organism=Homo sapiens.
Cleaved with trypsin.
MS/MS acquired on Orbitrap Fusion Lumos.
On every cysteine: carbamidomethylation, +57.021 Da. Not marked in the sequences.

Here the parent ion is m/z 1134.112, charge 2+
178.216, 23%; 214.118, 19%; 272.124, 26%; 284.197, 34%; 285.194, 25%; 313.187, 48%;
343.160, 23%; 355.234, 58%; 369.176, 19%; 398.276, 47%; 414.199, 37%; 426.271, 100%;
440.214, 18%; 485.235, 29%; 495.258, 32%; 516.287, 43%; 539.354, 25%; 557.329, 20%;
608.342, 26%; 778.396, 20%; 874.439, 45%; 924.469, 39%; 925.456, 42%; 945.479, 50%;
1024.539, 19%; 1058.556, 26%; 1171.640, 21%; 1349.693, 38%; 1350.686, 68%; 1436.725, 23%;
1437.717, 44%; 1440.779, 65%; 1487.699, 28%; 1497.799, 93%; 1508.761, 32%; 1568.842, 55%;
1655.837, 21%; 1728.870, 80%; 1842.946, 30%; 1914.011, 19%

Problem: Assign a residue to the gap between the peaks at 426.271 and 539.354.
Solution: Measured gap 113.083 versus residue mass 113.084: a match to leucine or isoleucine (L/I).

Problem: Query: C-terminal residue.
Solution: Lysine (K)

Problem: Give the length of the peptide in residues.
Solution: Length: 23 residues.

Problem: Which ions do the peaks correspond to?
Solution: 495.258 y5, 608.342 y6 +I, 874.439 y8 +HE, 945.479 y9 +A, 1058.556 y10 +L, 1171.640 y11 +L, 1440.779 y14 +PTA, 1497.799 y15 +G, 1568.842 y16 +A, 1728.870 y17 +C, 284.197 b3 +GLI, 355.234 b4 +A, 426.271 b5 +A, 539.354 b6 +I, 398.276 a5

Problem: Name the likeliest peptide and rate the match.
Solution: GLIAAICAGPTALLAHEIGFGSK (near certain, 99%)

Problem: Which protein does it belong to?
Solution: Parkinson disease protein 7 (PARK7, Q99497), residues 100 to 122.

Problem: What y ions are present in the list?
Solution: y5, y6, y8, y9, y10, y11, y14, y15, y16 and y17.

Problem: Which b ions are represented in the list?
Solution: b3, b4, b5 and b6.